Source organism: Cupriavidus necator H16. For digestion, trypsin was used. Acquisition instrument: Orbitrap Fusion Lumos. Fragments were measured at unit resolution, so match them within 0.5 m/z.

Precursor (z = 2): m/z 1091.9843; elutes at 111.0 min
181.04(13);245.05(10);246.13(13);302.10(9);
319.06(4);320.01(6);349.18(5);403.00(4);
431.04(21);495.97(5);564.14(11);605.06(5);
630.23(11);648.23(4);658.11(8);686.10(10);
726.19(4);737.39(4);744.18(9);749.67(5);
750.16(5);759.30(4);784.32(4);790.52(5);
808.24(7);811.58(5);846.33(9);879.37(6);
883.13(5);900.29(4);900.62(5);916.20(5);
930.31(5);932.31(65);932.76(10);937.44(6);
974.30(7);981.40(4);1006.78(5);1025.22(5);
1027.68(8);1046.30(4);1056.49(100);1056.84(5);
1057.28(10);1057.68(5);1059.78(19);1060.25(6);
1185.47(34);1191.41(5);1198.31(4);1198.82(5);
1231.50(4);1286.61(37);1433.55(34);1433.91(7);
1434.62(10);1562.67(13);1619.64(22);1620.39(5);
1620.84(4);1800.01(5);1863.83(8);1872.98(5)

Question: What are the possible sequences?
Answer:
1. DGM[+15.9949]PM[+15.9949]GEFTEPLSEEAALAR	secure, 99%

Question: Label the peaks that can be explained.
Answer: y2 at 246.13; y6 at 630.23; y7 at 759.30; y8 at 846.33; y10 at 1056.49; y11 at 1185.47; y12 at 1286.61; y13 at 1433.55; y14 at 1562.67; y15 at 1619.64; y17 at 1863.83; y17 2+ at 932.31; b3 at 320.01; b5 at 564.14; b7 at 750.16; b3-H2O at 302.10; b8-H2O at 879.37

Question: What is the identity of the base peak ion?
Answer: m/z 1056.49, ion y10, the last 10 residues (PLSEEAALAR), charge 1+.